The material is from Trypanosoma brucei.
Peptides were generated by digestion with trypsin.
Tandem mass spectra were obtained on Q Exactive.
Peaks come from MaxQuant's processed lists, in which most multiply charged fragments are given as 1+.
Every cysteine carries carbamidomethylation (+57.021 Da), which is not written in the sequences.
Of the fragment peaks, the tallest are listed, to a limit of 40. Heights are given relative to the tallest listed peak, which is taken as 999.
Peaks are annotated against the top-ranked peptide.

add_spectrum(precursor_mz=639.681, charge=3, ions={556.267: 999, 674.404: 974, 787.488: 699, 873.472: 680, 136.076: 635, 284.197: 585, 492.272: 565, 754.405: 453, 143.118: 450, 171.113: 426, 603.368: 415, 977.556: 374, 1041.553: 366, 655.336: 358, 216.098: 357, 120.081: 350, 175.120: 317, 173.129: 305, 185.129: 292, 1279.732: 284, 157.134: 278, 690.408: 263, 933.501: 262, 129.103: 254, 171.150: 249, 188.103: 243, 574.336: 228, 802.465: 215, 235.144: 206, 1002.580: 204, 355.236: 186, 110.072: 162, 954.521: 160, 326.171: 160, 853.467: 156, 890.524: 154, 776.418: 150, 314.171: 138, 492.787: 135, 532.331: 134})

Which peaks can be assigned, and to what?
556.27 -> y4, 136.08 -> imm(Y), 284.20 -> b3, 492.27 -> y4-CH4SO, 754.41 -> y6, 143.12 -> a2, 171.11 -> b2, 977.56 -> y9-CH4SO, 1041.55 -> y9, 655.34 -> y5, 175.12 -> y1, 690.41 -> y6-CH4SO, 355.24 -> b4, 110.07 -> imm(H), 954.52 -> y8, 853.47 -> y7, 890.52 -> y8-CH4SO

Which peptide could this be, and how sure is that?
#1 GLLAYGTTVSTVVVPHM[Oxidation]R | 0.99